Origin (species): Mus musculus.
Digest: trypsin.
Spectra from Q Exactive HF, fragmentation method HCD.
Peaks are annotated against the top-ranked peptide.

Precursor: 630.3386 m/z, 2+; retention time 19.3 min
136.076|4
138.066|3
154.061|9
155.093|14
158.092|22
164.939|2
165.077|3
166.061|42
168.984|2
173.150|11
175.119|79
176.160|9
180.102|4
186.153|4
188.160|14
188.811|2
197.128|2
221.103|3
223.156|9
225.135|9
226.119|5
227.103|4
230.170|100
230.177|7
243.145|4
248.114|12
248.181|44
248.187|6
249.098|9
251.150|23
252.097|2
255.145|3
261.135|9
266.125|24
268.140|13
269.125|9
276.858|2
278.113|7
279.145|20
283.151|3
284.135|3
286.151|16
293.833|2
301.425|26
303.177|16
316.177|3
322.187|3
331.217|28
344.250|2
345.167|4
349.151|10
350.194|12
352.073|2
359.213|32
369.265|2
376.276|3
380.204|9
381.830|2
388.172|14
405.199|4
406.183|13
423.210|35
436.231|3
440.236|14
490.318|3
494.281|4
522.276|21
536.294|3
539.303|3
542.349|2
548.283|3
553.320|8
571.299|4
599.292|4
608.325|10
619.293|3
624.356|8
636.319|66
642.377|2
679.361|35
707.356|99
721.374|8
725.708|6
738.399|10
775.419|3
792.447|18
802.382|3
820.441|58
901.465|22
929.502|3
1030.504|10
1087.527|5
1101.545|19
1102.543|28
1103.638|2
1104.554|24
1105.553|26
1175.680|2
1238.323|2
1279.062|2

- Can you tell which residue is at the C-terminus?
  R, arginine.

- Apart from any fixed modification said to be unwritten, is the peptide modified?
  Yes: a TMT 6/10/11-plex tag on the N-terminus.

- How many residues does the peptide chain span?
  8 amino acid residues.

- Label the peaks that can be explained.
  y1 +R (175.119) | y2 +Q (303.177) | y3 +H (440.236) | y4 +L (553.320) | y5 +A (624.356) | y6 +N (738.399) | y7 +Y (901.465) | b1 +[TMT6plex]-E (359.213) | b2 +Y (522.276) | b3 +N (636.319) | b4 +A (707.356) | b5 +L (820.441) | y1-NH3 (158.092) | y2-NH3 (286.151) | y3-NH3 (423.210) | y4-NH3 (536.294) | y6-NH3 (721.374) | b3-NH3 (619.293) | a1 (331.217) | a2 (494.281) | a3 (608.325) | a4 (679.361) | a5 (792.447) | internal LH-CO (223.156) | internal LH (251.150) | internal HQ (266.125) | internal YN (278.113) | internal ALH (322.187) | internal YNA (349.151) | internal NALH (436.231) | immonium Y (136.076) | whole tag (230.170)

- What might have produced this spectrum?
  #1 [TMT6plex]-EYNALHQR (0.99)

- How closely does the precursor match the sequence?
  The calculated m/z equals 630.3383; accordingly, the error equals +0.4 ppm.

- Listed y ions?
  y1, y2, y3, y4, y5, y6 and y7.

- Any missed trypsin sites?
  Count: 0.

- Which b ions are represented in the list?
  b1, b2, b3, b4 and b5.